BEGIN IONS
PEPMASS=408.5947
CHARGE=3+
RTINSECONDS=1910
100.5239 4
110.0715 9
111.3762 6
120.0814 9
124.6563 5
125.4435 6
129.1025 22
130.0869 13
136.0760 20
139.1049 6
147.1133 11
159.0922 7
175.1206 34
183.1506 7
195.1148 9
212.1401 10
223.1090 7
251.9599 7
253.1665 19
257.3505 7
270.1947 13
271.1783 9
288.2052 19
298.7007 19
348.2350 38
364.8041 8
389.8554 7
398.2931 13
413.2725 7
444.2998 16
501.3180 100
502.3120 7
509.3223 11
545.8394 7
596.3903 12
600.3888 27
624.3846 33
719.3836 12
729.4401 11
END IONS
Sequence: LRKPEVGGVIR
Certainty: 0.99
Modified residues: none
Share of listed intensity explained: 50%
Cleavages seen: 7 of 10
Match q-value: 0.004
Protein's organism: Homo sapiens
Precursor neutral mass: 1222.762 Da
Specificity: one end was not made by the enzyme
Order not shown by the fragments: L1-R2, P4-E5, G8-V9
Annotation: 175.1206 -> y1 | 288.2052 -> y2 | 444.2998 -> y4 | 501.3180 -> y5 | 600.3888 -> y6 | 270.1947 -> b2 | 398.2931 -> b3 | 624.3846 -> b5 | 271.1783 -> y2-17 | 253.1665 -> b2-17 | 596.3903 -> a5

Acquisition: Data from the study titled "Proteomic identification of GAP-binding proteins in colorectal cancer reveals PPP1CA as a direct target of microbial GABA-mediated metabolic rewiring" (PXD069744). Sample from Homo sapiens. Conditions of this sample: strain: RKO; material: cell lysate; health: colorectal cancer; treatment: vehicle (DMSO). Digestion was done with trypsin. Setup: Orbitrap Fusion Lumos, HCD.